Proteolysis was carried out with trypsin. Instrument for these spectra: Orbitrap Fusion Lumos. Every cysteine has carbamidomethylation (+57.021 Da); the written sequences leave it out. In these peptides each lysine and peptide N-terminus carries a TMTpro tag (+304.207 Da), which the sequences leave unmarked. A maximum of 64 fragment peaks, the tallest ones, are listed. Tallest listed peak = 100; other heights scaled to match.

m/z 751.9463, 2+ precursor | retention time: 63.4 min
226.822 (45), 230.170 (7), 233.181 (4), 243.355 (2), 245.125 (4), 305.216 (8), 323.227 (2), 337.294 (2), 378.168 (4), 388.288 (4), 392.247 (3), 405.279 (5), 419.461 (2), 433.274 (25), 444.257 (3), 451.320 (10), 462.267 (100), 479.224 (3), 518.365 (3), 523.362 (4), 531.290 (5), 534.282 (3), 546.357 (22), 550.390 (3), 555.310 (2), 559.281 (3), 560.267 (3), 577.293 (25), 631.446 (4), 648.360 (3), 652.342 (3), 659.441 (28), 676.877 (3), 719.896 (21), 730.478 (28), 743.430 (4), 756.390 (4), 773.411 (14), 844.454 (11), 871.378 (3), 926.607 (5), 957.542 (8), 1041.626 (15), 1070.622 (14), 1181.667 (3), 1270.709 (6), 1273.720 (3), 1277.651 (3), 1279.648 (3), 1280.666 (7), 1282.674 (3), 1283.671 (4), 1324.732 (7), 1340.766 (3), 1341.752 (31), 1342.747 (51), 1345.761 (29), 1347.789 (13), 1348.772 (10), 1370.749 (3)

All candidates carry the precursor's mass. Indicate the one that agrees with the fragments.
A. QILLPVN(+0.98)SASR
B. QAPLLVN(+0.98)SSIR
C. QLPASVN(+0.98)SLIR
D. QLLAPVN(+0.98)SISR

D

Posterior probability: 99%
Fragment assignments: 245.13 y2-NH3; 305.22 intact tag; 405.28 a1; 433.27 b1; 444.26 y4-H2O; 462.27 y4; 518.37 a2; 546.36 b2; 559.28 y5-H2O; 560.27 y5-NH3; 577.29 y5; 631.45 a3; 659.44 b3; 730.48 b4; 743.43 prec-NH3++; 756.39 y7-NH3; 773.41 y7; 844.45 y8; 926.61 b6; 957.54 y9; 1041.63 b7; 1070.62 y10